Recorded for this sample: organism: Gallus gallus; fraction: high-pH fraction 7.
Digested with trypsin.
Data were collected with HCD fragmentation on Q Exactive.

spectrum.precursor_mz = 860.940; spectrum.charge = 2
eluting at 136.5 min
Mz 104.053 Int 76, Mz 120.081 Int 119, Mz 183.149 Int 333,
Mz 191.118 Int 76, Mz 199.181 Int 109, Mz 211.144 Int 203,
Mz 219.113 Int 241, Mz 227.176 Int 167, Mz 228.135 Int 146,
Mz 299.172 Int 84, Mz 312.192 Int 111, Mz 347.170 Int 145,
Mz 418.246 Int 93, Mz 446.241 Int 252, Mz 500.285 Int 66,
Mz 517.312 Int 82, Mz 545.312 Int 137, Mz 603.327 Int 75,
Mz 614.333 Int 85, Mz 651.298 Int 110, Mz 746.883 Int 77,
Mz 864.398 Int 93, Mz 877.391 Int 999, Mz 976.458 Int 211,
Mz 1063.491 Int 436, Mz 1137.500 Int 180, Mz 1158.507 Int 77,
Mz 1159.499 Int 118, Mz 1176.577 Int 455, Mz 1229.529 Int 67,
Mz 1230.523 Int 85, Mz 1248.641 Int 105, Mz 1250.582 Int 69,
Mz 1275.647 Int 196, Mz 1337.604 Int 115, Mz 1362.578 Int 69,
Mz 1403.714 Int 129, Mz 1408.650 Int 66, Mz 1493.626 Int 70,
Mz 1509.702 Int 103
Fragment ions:
651.30,y6
877.39,y8 +PE
976.46,y9 +V
1063.49,y10 +S
1176.58,y11 +L
1275.65,y12 +V
1403.71,y14 +GA
219.11,b2 +FA
446.24,b5 +VGA
545.31,b6 +V
191.12,a2
418.25,a5
517.31,a6
228.14,int. AVG
299.17,int. AVGA
120.08,immonium F
Sequence: FAVGAVLSVPETSDNSK - 0.99
Explained intensity: 59%; Backbone bonds with an ion: 8 of 16; Protein match: Serine/threonine-protein kinase MRCK beta (CDC42BPB, A0A8V0YK18); Location: 1535-1551; Organism: Gallus gallus; Measured neutral mass: 1719.865 Da